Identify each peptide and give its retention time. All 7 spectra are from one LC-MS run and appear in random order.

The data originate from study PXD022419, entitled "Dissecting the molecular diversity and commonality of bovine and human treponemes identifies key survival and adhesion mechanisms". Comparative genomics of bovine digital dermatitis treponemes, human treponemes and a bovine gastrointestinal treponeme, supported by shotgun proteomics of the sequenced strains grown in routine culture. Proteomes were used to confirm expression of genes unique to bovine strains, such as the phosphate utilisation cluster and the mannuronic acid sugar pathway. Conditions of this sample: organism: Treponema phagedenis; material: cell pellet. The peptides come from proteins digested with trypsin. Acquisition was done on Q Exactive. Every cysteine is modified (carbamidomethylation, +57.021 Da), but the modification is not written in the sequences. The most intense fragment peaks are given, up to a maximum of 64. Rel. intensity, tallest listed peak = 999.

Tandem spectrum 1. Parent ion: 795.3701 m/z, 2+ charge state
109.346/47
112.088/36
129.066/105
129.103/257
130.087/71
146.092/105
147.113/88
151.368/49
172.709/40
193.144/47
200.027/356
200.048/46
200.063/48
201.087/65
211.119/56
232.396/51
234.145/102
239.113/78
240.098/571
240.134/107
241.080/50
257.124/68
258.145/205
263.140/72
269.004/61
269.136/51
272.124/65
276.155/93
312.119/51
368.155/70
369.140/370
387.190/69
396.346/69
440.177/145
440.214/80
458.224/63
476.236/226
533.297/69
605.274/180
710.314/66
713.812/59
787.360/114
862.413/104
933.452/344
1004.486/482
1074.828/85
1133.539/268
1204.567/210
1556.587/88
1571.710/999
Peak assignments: {"147.113": "y1", "276.155": "y2", "476.236": "y4", "605.274": "y5", "862.413": "y7", "933.452": "y8", "1004.486": "y9", "1133.539": "y10", "1204.567": "y11", "257.124": "b2", "129.103": "y1-H2O", "130.087": "y1-NH3", "258.145": "y2-H2O", "387.190": "y3-H2O", "458.224": "y4-H2O", "239.113": "b2-H2O", "240.098": "b2-NH3", "368.155": "b3-H2O", "369.140": "b3-NH3", "440.177": "b4-NH3", "710.314": "b7-H2O", "201.087": "EA internal", "272.124": "AEA internal"}
Call: QQEAEAAEKEAEEK
Certainty: high, 99%
RT: 22.3 min

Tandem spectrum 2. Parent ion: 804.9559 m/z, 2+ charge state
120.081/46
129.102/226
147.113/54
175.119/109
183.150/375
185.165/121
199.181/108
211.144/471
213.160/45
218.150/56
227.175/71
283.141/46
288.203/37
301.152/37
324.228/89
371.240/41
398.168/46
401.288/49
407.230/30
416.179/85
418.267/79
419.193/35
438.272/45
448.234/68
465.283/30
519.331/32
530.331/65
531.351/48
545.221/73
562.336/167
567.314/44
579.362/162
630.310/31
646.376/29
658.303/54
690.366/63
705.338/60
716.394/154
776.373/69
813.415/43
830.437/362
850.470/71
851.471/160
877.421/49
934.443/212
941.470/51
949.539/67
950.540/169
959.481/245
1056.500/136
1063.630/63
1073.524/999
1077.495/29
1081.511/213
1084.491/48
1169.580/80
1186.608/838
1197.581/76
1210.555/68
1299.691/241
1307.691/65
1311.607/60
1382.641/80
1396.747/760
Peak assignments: {"175.119": "y1", "288.203": "y2", "401.288": "y3", "530.331": "y4", "716.394": "y6", "830.437": "y7", "959.481": "y8", "1073.524": "y9", "1186.608": "y10", "1299.691": "y11", "1396.747": "y12", "213.160": "b2", "950.540": "b9", "813.415": "y7-NH3", "941.470": "y8-H2O", "1056.500": "y9-NH3", "1169.580": "y10-NH3", "690.366": "y12-NH3++", "185.165": "a2", "183.150": "PL-CO internal", "199.181": "LI-CO internal", "211.144": "PL internal", "227.175": "LI internal", "324.228": "PLI internal", "438.272": "PLIN internal", "567.314": "PLINE internal"}
Call: LVPLINENGEEILR
Certainty: high, 99%
Probably mixed in: DGKDEIVGFDISIAK/2 at m/z 803.92, with y1 147.113, y2 218.150, b3 301.152, b4 416.179, y4 418.267, y5 531.351, b5 545.221, y6 646.376, b6 658.303, y8 850.470, y9 949.539
RT: 59.0 min

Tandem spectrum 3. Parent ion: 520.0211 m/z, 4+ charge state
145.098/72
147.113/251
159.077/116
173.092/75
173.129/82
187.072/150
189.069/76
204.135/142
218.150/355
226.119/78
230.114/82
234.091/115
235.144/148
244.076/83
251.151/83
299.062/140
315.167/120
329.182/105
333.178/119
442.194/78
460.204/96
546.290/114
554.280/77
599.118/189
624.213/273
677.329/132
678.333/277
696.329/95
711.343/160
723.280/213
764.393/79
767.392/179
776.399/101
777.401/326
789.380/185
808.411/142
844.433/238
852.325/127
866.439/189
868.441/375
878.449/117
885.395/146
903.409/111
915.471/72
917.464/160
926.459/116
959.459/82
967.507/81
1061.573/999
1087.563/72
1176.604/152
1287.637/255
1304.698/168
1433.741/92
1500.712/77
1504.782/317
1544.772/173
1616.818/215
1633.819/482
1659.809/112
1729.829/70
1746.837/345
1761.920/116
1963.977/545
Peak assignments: {"147.113": "y1", "218.150": "y2", "1061.573": "y9", "1176.604": "y10", "1304.698": "y11", "1433.741": "y12", "1504.782": "y13", "1633.819": "y14", "1761.920": "y15", "1963.977": "y17", "329.182": "y3-H2O", "808.411": "y14-H2O++", "173.129": "a2", "315.167": "NTV internal", "460.204": "SDKE internal"}
Call: ISDKEAEKDFRPNTVEAK
Certainty: high, 99%
Probably mixed in: CTVMNVEGK/2 at m/z 519.24, with y2 204.135, y3 333.178, y5 546.290, y6 677.329, y7 776.399
RT: 27.7 min

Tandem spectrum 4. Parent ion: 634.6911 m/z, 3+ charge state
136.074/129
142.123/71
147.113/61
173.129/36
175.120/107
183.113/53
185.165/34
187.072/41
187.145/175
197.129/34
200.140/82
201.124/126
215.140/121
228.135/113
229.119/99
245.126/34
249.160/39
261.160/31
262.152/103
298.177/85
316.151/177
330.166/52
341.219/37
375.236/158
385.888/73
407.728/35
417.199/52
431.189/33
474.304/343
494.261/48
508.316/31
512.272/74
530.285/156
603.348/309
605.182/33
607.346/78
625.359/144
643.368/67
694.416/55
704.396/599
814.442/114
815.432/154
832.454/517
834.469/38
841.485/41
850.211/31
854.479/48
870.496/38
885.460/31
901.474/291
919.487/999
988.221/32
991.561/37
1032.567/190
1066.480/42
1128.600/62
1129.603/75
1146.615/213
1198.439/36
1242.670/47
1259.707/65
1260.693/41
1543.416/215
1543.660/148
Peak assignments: {"175.120": "y1", "262.152": "y2", "375.236": "y3", "474.304": "y4", "603.348": "y5", "704.396": "y6", "832.454": "y7", "919.487": "y8", "1032.567": "y9", "1146.615": "y10", "1259.707": "y11", "215.140": "b2", "530.285": "b5", "643.368": "b6", "870.496": "b8", "245.126": "y2-NH3", "814.442": "y7-H2O", "815.432": "y7-NH3", "407.728": "y7-H2O++", "901.474": "y8-H2O", "1128.600": "y10-H2O", "1242.670": "y11-NH3", "197.129": "b2-H2O", "298.177": "b3-H2O", "512.272": "b5-H2O", "625.359": "b6-H2O", "187.145": "a2", "173.129": "TV-CO internal", "183.113": "TV-H2O internal", "200.140": "LN-CO internal", "201.124": "TV internal", "228.135": "LN internal", "229.119": "DI internal", "316.151": "TVD internal", "330.166": "TEV internal", "341.219": "ILN internal", "417.199": "TTVD internal", "1129.603": "y10-H2O isotope"}
Call: ITTVDILNLSQTEVLSR
Certainty: high, 99%
RT: 70.8 min

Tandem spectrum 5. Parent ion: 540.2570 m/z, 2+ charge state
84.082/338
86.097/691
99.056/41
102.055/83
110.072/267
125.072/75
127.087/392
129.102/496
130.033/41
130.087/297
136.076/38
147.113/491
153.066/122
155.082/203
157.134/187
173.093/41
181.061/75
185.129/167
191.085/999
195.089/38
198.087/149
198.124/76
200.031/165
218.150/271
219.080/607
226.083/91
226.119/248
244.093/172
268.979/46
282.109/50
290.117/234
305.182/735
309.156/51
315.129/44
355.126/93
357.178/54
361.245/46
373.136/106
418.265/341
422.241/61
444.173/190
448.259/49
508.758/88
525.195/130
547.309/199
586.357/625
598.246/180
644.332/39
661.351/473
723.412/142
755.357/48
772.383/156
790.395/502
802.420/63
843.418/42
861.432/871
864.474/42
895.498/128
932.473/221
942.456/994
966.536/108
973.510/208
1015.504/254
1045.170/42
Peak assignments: {"147.113": "y1", "218.150": "y2", "305.182": "y3", "418.265": "y4", "547.309": "y5", "661.351": "y6", "790.395": "y7", "861.432": "y8", "932.473": "y9", "219.080": "b2", "290.117": "b3", "129.102": "y1-H2O", "130.087": "y1-NH3", "644.332": "y6-NH3", "772.383": "y7-H2O", "843.418": "y8-H2O", "155.082": "b2-CH4SO", "226.119": "b3-CH4SO", "598.246": "b6-CH4SO", "191.085": "a2", "226.083": "EN-H2O internal", "244.093": "EN internal", "315.129": "AEN internal", "355.126": "ENE-H2O internal", "357.178": "NEI internal", "373.136": "ENE internal", "444.173": "AENE internal", "84.082": "immonium K-NH3", "86.097": "immonium L/I", "102.055": "immonium E"}
Call: M(ox)AAENEISAK
Certainty: high, 99%
Probably mixed in: LAATHPQTIK/2 at m/z 540.32, with b2 185.129, y3 361.245, y5 586.357, y6 723.412, y8 895.498, y9 966.536
RT: 19.8 min

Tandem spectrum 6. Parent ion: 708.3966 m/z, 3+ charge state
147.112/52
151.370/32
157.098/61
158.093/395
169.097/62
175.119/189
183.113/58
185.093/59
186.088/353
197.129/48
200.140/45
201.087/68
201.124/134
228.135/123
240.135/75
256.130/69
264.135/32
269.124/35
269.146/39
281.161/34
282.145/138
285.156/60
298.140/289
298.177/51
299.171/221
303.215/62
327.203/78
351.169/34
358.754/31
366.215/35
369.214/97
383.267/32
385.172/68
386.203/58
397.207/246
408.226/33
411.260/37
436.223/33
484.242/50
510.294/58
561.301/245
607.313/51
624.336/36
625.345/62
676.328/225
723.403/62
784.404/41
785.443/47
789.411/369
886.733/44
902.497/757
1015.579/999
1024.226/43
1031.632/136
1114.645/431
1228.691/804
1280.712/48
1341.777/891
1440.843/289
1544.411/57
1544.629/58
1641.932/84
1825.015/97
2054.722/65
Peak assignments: {"175.119": "y1", "303.215": "y2", "561.301": "y4", "676.328": "y5", "789.411": "y6", "902.497": "y7", "1015.579": "y8", "1114.645": "y9", "1228.691": "y10", "1341.777": "y11", "1440.843": "y12", "785.443": "y13++", "1825.015": "y16", "186.088": "b2", "299.171": "b3", "386.203": "b4", "281.161": "b3-H2O", "282.145": "b3-NH3", "158.093": "a2", "157.098": "SP-CO internal", "169.097": "PA internal", "183.113": "LS-H2O internal", "185.093": "SP internal", "200.140": "LN-CO internal", "201.087": "AE internal", "201.124": "LS internal", "228.135": "LN internal", "256.130": "SPA internal", "298.140": "PAE internal", "298.177": "LSP internal", "327.203": "VLN internal", "369.214": "ALSP internal", "385.172": "SPAE internal", "397.207": "PAEV internal", "510.294": "PAEVL internal", "624.336": "PAEVLN internal"}
Call: NALSPAEVLNVIILDEEKR
Certainty: high, 99%
RT: 74.8 min

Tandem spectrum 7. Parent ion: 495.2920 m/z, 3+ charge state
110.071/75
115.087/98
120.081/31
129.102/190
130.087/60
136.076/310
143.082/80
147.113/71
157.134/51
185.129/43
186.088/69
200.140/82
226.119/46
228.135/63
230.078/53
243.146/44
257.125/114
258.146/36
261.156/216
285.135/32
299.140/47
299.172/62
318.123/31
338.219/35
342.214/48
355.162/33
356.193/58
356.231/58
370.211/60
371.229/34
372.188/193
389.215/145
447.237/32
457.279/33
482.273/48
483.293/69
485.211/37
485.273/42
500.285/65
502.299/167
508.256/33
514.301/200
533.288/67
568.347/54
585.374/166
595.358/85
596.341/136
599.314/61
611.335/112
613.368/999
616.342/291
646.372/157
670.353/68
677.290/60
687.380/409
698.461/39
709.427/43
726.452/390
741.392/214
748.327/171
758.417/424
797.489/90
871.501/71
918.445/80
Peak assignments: {"147.113": "y1", "261.156": "y2", "389.215": "y3", "502.299": "y4", "616.342": "y5", "687.380": "y6", "758.417": "y7", "871.501": "y8", "243.146": "b2", "356.231": "b3", "457.279": "b4", "514.301": "b5", "613.368": "b6", "726.452": "b7", "797.489": "b8", "129.102": "y1-H2O", "130.087": "y1-NH3", "372.188": "y3-NH3", "485.273": "y4-NH3", "599.314": "y5-NH3", "670.353": "y6-NH3", "741.392": "y7-NH3", "226.119": "b2-NH3", "338.219": "b3-H2O", "595.358": "b6-H2O", "596.341": "b6-NH3", "709.427": "b7-NH3", "585.374": "a6", "698.461": "a7", "115.087": "AA-CO internal", "143.082": "AA internal", "157.134": "IA-CO internal", "185.129": "IA internal", "186.088": "AN internal", "200.140": "NI-CO internal", "228.135": "NI internal", "257.125": "AAN internal", "258.146": "TGV internal", "299.172": "ANI internal", "356.193": "NIQ internal", "370.211": "IAAN internal", "371.229": "ITGV internal"}
Call: KNITGVIAANIQNK
Certainty: high, 99%
RT: 37.9 min